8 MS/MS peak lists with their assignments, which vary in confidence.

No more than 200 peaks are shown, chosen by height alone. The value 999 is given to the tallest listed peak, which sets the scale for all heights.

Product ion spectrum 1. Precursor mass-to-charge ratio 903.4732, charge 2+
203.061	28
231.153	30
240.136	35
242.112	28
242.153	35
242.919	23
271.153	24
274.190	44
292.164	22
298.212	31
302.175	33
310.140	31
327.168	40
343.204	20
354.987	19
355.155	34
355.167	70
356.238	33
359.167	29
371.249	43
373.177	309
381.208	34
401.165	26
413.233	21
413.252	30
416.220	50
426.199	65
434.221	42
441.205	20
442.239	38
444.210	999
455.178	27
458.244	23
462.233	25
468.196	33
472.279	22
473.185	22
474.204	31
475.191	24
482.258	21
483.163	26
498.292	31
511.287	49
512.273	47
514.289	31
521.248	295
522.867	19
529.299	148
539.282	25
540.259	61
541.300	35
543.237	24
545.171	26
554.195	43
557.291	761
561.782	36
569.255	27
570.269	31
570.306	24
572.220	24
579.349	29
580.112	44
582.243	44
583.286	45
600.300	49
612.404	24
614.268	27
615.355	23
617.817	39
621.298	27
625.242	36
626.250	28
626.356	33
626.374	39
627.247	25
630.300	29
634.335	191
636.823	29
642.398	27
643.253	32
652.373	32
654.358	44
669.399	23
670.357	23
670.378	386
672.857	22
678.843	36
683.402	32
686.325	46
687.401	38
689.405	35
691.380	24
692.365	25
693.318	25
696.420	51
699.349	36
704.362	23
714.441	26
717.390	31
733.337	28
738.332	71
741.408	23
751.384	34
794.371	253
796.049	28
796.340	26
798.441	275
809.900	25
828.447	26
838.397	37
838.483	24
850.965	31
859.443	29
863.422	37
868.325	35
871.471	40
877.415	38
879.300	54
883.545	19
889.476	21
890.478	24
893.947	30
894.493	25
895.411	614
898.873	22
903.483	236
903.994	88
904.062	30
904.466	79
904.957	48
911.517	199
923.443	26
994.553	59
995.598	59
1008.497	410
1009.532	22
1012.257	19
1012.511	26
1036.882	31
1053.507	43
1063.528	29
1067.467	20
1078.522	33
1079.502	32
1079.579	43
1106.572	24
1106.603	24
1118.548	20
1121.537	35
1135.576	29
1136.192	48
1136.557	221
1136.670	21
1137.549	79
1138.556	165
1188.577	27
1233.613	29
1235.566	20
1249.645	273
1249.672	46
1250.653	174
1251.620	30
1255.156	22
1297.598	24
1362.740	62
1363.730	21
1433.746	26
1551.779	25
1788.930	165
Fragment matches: 274.19 (y2 +VR); 434.22 (y3 +C[Carbamidomethyl]); 521.25 (y4 +S); 634.34 (y5 +I); 794.37 (y6 +C[Carbamidomethyl]); 895.41 (y7 +T); 1008.50 (y8 +L); 1136.56 (y9 +Q); 1249.65 (y10 +L); 1362.74 (y11 +L); 1433.75 (y12 +A); 717.39 (y12^2); 373.18 (b3 +[Carbamidomethyl]-ISD); 444.21 (b4 +A); 557.29 (b5 +L); 670.38 (b6 +L); 798.44 (b7 +Q); 911.52 (b8 +L); 877.42 (y7-H2O); 1118.55 (y9-H2O); 672.86 (y11-H2O^2); 809.90 (y14-NH3^2); 240.14 (b2-H2O); 355.17 (b3-H2O); 426.20 (b4-H2O); 539.28 (b5-H2O); 652.37 (b6-H2O); 894.49 (b8-NH3); 994.55 (b9-H2O); 529.30 (a5); 298.21 (int. ALL); 1250.65 (y10+i)
Candidate peptides:
1. [Carbamidomethyl]-ISDALLQLTC[Carbamidomethyl]ISC[Carbamidomethyl]VR - likely, 75%

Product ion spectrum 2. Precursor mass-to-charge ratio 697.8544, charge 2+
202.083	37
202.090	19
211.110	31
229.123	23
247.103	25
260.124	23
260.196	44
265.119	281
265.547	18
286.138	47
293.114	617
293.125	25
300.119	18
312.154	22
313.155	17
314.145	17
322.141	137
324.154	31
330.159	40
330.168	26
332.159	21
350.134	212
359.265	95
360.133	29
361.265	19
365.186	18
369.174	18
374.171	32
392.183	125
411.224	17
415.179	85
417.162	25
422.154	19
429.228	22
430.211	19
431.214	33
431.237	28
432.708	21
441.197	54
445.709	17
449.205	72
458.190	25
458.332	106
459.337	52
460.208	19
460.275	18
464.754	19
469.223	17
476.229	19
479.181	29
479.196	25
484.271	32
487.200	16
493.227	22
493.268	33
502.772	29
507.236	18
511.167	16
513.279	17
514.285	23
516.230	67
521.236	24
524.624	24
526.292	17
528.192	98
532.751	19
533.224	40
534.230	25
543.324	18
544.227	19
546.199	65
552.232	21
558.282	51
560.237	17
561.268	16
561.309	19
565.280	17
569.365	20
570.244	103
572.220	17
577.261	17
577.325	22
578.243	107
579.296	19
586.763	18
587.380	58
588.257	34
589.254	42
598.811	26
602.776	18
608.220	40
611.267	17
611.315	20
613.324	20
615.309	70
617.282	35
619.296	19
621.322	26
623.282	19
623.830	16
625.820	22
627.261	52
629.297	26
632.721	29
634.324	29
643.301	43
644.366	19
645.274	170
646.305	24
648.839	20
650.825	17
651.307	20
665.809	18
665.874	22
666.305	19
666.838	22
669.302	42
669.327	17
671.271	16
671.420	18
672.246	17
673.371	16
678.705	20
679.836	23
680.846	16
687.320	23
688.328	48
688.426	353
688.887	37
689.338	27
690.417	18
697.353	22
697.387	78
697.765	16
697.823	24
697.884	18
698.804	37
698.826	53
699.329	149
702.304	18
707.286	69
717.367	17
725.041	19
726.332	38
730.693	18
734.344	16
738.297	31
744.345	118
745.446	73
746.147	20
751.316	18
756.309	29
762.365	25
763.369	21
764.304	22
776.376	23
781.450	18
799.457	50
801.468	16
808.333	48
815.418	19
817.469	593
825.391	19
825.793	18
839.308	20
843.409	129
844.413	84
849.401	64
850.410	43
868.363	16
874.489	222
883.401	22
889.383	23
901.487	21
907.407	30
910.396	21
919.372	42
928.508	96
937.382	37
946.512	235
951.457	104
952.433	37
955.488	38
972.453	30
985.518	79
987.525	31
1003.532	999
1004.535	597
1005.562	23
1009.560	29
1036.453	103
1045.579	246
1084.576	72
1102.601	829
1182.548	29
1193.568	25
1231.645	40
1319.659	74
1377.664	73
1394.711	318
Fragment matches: 260.20 (y2 +IK); 359.27 (y3 +V); 458.33 (y4 +V); 587.38 (y5 +E); 688.43 (y6 +T); 817.47 (y7 +E); 1003.53 (y8 +E[Carbamidomethyl]); 1102.60 (y9 +V); 1231.65 (y10 +E); 293.11 (b2 +YE); 392.18 (b3 +V); 578.24 (b4 +E[Carbamidomethyl]); 707.29 (b5 +E); 808.33 (b6 +T); 937.38 (b7 +E); 1036.45 (b8 +V); 569.37 (y5-H2O); 799.46 (y7-H2O); 985.52 (y8-H2O); 493.27 (y8-H2O^2); 1084.58 (y9-H2O); 374.17 (b3-H2O); 560.24 (b4-H2O); 919.37 (b7-H2O); 265.12 (a2); 1394.71 (precursor); 286.14 (int. VE[Carbamidomethyl]); 312.15 (int. TEV-H2O); 330.17 (int. TEV); 417.16 (int. E[Carbamidomethyl]ET); 516.23 (int. VE[Carbamidomethyl]ET); 544.23 (int. EVE[Carbamidomethyl]E); 459.34 (y4+i); 1004.54 (y8+i)
Candidate peptides:
1. YEVE[Carbamidomethyl]ETEVVIK - likely, 75%

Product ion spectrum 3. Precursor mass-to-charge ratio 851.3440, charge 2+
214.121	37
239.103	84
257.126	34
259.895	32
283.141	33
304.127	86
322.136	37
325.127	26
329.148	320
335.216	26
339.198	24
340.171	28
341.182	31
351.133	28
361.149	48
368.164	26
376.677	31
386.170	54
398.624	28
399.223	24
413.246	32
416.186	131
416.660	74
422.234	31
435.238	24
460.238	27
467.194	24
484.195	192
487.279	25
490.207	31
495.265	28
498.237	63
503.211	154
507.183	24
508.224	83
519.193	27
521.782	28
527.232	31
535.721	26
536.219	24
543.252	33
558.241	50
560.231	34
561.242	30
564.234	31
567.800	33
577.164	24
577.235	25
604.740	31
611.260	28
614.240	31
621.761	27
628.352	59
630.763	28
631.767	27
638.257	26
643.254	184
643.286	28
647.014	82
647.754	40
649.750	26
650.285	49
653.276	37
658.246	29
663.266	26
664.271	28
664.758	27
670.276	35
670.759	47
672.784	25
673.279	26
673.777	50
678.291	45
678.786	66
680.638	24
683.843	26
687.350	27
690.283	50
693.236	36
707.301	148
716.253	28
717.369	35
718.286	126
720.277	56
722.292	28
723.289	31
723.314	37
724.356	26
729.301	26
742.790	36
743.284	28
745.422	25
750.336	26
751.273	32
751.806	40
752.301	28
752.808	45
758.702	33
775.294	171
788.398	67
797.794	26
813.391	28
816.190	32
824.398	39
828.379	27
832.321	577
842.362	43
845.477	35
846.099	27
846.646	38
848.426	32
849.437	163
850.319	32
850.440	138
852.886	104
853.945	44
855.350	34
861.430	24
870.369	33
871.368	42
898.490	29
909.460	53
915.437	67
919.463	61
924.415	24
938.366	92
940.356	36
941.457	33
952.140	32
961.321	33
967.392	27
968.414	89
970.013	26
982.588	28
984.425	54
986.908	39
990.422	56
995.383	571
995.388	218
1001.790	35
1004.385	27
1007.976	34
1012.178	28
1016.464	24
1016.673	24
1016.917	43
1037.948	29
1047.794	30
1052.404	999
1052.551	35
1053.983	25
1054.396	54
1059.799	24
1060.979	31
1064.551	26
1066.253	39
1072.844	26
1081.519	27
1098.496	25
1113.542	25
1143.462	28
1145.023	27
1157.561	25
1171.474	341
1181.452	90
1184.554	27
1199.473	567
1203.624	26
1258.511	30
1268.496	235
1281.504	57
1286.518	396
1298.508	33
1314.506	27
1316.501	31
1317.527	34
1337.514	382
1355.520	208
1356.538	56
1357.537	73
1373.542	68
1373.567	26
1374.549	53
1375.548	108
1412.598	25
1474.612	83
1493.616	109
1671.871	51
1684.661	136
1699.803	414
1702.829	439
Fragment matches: 329.15 (y2 +FY); 416.19 (y3 +S); 503.21 (y4 +S); 650.29 (y5 +F); 707.30 (y6 +G); 870.37 (y7 +Y); 984.43 (y9 +GG); 558.24 (b4); 718.29 (b5 +C[Carbamidomethyl]); 775.29 (b6 +G); 832.32 (b7 +G); 416.66 (b7^2); 995.38 (b8 +Y); 1052.40 (b9 +G); 1199.47 (b10 +F); 1286.52 (b11 +S); 1373.54 (b12 +S); 1181.45 (b10-H2O); 1268.50 (b11-H2O); 1355.52 (b12-H2O); 751.81 (b13-H2O^2); 690.28 (a5); 967.39 (a8); 1171.47 (a10); 1258.51 (a11); 368.16 (int. YGF); 1374.55 (b12+i)
Candidate peptides:
1. [Carbamidomethyl]-RPSC[Carbamidomethyl]C[Carbamidomethyl]GGYGFSSFY - likely, 65%

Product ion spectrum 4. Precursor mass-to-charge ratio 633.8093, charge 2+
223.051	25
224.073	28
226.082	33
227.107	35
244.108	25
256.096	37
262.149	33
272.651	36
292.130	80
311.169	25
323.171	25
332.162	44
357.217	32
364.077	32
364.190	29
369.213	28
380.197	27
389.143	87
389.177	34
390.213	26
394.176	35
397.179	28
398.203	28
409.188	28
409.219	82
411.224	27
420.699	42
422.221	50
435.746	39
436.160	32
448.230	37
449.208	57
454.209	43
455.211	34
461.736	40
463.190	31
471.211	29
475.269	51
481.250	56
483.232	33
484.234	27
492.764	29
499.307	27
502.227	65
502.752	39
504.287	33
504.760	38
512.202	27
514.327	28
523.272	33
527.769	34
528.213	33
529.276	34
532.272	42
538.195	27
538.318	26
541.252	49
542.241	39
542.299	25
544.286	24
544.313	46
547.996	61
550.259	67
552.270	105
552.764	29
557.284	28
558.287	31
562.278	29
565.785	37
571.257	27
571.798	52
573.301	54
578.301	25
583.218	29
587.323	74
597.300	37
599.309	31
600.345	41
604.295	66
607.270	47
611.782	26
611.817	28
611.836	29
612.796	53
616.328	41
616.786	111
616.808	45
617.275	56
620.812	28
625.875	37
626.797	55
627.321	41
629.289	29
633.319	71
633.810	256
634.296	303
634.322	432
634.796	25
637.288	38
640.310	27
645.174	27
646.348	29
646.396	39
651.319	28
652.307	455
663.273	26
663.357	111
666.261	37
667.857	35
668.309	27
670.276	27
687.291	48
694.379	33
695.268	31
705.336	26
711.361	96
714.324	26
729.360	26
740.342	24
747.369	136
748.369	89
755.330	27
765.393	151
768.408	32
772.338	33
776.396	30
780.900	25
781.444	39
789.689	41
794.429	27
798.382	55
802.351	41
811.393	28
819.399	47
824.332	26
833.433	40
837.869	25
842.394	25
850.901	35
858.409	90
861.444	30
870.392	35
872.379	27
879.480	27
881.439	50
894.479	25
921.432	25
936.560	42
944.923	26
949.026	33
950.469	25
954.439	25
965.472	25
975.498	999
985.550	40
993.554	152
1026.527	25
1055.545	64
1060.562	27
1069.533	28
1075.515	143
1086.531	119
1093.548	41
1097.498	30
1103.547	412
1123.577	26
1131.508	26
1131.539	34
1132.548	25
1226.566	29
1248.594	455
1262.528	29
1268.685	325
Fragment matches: 262.15 (y2 +SR); 409.22 (y3 +F); 652.31 (y5 +NE); 765.39 (y6 +L); 975.50 (y8 +N[Ammonia-loss]L); 1103.55 (y9 +Q); 552.27 (y9^2); 292.13 (b2 +YQ); 389.14 (b3 +N[Ammonia-loss]); 502.23 (b4 +L); 729.36 (b6 +LN); 858.41 (b7 +E); 747.37 (y6-H2O); 861.44 (y7-NH3); 1086.53 (y9-NH3); 597.30 (b5-H2O); 633.81 (precursor^2); 748.37 (y6-H2O+i)
Candidate peptides:
1. YQN[Ammonia-loss]LLNEFSR - likely, 70%

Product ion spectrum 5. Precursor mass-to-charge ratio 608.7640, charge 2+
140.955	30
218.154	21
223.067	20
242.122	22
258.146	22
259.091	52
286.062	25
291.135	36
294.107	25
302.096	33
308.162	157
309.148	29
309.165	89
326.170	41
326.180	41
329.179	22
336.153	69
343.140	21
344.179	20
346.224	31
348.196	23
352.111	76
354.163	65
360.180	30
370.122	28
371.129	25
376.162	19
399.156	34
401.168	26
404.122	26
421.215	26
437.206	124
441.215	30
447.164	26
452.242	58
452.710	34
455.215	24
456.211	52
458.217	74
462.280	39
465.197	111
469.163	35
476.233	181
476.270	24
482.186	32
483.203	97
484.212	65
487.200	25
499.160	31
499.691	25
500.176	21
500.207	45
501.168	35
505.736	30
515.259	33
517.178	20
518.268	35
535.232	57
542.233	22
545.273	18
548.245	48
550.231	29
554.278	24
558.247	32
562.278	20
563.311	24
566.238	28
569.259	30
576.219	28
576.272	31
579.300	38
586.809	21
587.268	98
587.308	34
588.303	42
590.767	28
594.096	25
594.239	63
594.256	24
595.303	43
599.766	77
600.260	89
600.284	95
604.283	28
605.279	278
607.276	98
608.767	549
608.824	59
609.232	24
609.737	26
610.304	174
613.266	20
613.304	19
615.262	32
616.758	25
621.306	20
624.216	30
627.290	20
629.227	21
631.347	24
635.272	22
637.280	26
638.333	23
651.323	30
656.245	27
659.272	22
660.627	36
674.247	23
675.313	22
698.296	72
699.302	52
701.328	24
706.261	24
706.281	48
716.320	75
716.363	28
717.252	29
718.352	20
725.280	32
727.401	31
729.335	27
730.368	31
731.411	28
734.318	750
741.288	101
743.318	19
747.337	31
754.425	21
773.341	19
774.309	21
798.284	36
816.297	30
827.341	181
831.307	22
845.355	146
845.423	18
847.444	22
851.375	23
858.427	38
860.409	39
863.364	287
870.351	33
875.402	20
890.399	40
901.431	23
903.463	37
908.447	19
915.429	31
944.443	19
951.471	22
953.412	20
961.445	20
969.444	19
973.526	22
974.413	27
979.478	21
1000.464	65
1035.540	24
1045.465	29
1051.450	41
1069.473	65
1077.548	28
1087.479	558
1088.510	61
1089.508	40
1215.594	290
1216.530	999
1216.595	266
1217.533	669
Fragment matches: 476.23 (y4); 605.28 (y5 +E); 734.32 (y6 +E); 863.36 (y7 +E); 1087.48 (y9 +Q[Ammonia-loss]L); 354.16 (b3 +EQ[Ammonia-loss]L); 483.20 (b4 +E); 741.29 (b6 +EE); 870.35 (b7 +E); 329.18 (y3-H2O); 458.22 (y4-H2O); 587.27 (y5-H2O); 716.32 (y6-H2O); 845.36 (y7-H2O); 1069.47 (y9-H2O); 535.23 (y9-H2O^2); 223.07 (b2-H2O); 336.15 (b3-H2O); 465.20 (b4-H2O); 594.24 (b5-H2O); 326.17 (a3); 455.22 (a4); 599.77 (precursor-H2O^2); 600.26 (precursor-NH3^2); 259.09 (int. EE); 517.18 (int. EEEE)
Candidate peptides:
1. EQ[Ammonia-loss]LEEEEEAK - likely, 65%

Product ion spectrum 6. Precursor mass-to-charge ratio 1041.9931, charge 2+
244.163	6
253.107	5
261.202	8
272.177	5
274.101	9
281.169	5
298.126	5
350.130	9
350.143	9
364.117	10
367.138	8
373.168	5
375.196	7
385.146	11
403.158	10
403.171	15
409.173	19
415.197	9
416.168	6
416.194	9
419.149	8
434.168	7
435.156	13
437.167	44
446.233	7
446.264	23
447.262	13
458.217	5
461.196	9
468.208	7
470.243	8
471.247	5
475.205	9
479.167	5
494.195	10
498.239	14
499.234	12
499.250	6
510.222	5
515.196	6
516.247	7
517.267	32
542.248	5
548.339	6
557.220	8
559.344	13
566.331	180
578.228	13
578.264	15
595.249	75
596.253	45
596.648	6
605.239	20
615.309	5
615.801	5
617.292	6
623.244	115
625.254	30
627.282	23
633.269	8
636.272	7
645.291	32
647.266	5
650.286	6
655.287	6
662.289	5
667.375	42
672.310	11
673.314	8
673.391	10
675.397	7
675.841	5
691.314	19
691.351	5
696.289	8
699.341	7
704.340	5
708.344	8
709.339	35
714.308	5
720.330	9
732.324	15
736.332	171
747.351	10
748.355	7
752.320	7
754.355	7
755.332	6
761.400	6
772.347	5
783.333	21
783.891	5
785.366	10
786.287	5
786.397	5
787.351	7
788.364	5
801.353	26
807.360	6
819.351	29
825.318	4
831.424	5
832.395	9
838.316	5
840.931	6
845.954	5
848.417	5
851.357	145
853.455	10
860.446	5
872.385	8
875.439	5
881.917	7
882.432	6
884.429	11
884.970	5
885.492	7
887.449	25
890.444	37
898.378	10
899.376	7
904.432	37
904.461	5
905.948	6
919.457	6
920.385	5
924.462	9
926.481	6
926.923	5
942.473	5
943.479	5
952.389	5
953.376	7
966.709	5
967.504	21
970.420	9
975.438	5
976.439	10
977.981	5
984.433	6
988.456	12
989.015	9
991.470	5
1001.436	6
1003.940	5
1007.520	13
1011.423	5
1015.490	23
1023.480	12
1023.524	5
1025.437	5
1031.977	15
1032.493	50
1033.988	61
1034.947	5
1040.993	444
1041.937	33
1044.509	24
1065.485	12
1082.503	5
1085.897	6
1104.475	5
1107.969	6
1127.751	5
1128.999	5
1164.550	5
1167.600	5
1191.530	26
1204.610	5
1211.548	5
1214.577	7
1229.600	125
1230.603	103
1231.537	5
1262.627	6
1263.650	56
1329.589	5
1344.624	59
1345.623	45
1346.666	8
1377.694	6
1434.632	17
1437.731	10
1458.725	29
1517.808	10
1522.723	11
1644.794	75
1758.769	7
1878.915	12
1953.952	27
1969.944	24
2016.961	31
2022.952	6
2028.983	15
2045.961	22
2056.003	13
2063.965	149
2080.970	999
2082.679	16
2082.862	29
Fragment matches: 244.16 (y2 +PK); 566.33 (y5 +PPQ); 667.38 (y6 +T); 853.46 (y7 +W); 967.50 (y8 +N); 1263.65 (y11 +PAQ); 675.84 (y12^2 +S); 1437.73 (y13 +S); 783.89 (y14^2 +E); 403.16 (b3 +EWS); 516.25 (b4 +L); 645.29 (b5 +E); 732.32 (b6 +S); 819.35 (b7 +S); 831.42 (y15-H2O^2); 875.44 (y16-NH3^2); 385.15 (b3-H2O); 498.24 (b4-H2O); 627.28 (b5-H2O); 714.31 (b6-H2O); 801.35 (b7-H2O); 898.38 (b8-H2O); 1211.55 (b11-H2O); 617.29 (a5); 1032.49 (precursor-H2O^2); 899.38 (b8-H2O+i)
Candidate peptides:
1. EWSLESSPAQNWTPPQPK via the M+1 peak - probable, 90%
Theoretical neutral mass: 2080.9854 Da
Explained intensity: 12%

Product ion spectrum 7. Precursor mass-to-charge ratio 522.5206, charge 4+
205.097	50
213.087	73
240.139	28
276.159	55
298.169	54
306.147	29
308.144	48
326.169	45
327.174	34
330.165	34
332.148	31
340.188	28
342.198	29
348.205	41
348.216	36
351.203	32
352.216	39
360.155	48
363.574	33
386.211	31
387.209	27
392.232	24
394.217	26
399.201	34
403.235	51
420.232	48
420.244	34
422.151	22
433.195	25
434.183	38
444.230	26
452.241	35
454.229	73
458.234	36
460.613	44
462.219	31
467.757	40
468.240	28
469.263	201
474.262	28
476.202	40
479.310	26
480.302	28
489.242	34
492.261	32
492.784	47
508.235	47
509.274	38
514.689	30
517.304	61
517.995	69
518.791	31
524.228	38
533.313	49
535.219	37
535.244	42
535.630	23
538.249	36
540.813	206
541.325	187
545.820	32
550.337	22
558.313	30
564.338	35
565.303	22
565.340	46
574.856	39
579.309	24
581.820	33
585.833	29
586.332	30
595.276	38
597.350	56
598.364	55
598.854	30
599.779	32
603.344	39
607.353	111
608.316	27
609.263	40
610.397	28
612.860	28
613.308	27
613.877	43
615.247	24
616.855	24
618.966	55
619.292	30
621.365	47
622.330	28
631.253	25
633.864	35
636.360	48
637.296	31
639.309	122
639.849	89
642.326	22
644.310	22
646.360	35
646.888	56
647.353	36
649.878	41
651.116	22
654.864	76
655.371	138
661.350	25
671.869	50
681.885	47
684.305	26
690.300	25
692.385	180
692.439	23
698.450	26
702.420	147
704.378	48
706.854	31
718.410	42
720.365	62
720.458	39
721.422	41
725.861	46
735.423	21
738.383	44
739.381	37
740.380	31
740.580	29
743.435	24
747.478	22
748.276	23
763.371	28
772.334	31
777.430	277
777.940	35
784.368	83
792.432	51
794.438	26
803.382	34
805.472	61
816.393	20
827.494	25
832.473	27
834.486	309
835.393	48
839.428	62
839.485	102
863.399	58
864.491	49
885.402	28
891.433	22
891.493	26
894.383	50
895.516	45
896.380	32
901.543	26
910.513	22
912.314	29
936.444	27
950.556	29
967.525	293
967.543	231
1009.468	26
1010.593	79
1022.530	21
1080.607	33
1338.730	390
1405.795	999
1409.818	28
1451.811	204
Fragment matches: 276.16 (y2 +EK); 517.30 (y5 +GAI); 702.42 (y6 +K[Carbamidomethyl]); 839.49 (y7 +H); 420.24 (y7^2); 910.51 (y8 +A); 967.53 (y9 +G); 1080.61 (y10 +I); 540.81 (y10^2); 597.35 (y11^2 +I); 654.86 (y12^2 +D); 1405.80 (y13 +P); 469.26 (y13^3); 205.10 (b2 +GF); 535.24 (b5 +LGC[Carbamidomethyl]); 894.38 (b8 +FPD); 646.36 (y12-NH3^2); 326.17 (int. PDI); 360.16 (int. FPD)
Candidate peptides:
1. GFLGC[Carbamidomethyl]FPDIIGAHK[Carbamidomethyl]GAIEK - likely, 65%
2. GFLGC[Carbamidomethyl]FPDIIGAH[Carbamidomethyl]KGAIEK - unlikely, 5%
The site of the modification is ambiguous.

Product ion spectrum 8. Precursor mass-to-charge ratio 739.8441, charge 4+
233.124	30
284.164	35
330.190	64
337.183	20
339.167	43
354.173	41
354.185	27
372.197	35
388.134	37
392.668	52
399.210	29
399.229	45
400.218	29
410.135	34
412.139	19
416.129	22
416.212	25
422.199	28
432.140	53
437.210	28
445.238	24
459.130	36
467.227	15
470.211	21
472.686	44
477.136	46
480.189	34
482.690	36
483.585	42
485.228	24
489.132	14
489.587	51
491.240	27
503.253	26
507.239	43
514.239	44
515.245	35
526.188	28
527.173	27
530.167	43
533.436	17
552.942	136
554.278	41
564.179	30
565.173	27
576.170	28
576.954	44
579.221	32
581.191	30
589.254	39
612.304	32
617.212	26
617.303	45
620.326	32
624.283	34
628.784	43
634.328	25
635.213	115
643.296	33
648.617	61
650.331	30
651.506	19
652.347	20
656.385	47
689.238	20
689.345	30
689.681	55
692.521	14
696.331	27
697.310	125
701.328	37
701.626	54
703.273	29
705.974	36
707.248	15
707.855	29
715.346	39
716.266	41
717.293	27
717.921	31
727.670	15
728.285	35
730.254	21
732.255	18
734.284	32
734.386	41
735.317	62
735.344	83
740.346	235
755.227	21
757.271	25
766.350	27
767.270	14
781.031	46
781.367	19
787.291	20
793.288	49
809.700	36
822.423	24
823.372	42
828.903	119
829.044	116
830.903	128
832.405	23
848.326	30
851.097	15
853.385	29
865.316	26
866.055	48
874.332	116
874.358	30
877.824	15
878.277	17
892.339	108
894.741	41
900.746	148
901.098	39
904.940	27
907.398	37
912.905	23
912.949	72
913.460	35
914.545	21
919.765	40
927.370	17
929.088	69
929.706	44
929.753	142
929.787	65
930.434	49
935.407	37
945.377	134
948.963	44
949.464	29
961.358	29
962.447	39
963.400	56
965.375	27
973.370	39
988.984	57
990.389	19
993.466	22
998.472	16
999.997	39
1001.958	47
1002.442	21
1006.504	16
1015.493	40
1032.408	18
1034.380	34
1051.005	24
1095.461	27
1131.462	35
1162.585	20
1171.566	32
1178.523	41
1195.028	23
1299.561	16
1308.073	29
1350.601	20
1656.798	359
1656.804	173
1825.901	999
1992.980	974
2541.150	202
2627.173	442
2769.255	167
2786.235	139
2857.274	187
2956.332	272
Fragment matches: 399.21 (y3 +SHR); 514.24 (y4 +D); 503.25 (y9^2); 1656.80 (y14); 828.90 (y14^2); 552.94 (y14^3); 912.95 (y16^2 +PA); 1992.98 (y18 +PA); 2627.17 (y25); 929.09 (y27^3 +SA); 416.21 (b5); 892.34 (b10); 1131.46 (b13 +APA); 1299.56 (b15 +PA); 874.33 (b10-H2O); 945.38 (b11-H2O); 735.34 (precursor-NH3^4); 337.18 (int. APAP); 515.25 (y4+i)
Candidate peptides:
1. VASASGGSC[Carbamidomethyl]DAPAPAPFNHRPGSHLDSHR via the M+1 peak - unlikely, 35%

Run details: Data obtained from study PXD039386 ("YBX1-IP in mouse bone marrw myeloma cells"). The sample comes from Mus musculus. Recorded for this sample: material: bone marrow myeloma cells; treatment: immunoprecipitation with anti-YBX1 antibody; extract: YBX1 immunoprecipitate, in-gel trypsin digest. Proteolysis was carried out with trypsin. The measurements used Q Exactive HF as the mass spectrometer and CID for fragmentation.